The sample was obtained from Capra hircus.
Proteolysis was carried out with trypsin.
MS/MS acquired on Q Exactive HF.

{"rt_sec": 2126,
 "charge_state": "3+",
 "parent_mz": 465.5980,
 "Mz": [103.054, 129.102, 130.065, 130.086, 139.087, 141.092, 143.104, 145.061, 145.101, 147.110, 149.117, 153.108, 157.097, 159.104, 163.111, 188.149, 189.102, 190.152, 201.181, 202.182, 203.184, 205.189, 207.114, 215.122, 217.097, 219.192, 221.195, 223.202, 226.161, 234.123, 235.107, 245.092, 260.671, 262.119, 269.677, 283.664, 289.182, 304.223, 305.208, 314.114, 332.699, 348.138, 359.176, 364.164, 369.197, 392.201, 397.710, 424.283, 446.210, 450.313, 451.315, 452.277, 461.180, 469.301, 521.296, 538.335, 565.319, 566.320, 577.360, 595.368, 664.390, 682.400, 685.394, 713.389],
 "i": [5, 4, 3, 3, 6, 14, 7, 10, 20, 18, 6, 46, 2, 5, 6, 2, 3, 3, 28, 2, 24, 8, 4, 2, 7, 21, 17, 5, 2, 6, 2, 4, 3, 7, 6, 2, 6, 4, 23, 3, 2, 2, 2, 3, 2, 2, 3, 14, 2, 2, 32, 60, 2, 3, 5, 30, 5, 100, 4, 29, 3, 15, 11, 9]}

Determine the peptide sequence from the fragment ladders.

For the precursor at m/z 465.5980 in charge state 3+, the neutral mass is 1393.772 Da.

Start at 19.018 (water plus a proton) and follow the y series from the C-terminus:
y1 451.315: +432.297 = K(+304.21)
y3 595.368: +144.053 = a gap, perhaps G + S
y4 682.400: +87.032 = S
Intact peptide (MH+) less the final y ion: 712.38 = an unread stretch

b ladder as read from the N-terminus, with a proton (1.007) as the base:
b1 452.277: +451.270 = F with the terminal +304.21
b2 566.320: +114.043 = N
b3 713.389: +147.069 = F

These singly charged ions give only part of the sequence: [+304.2054]-FNFS[144.053]K[+304.2054].

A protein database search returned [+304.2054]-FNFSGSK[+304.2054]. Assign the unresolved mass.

144.053: GS, 144.053 by calculation
Peptide mass: 1393.782 Da (calculated).

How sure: firm, 99%
Annotation:
145.06	internal SG
207.11	internal FS-CO
217.10	internal FS-H2O
226.16	y1^2
234.12	internal NF-CO
235.11	internal FS
260.67	y2-H2O^2
262.12	internal NF
269.68	y2^2
289.18	y3-H2O^2
305.21	intact tag
332.70	y4-H2O^2
424.28	a1
451.32	y1
452.28	b1
566.32	b2
577.36	y3-H2O
595.37	y3
664.39	y4-H2O
682.40	y4
685.39	a3
713.39	b3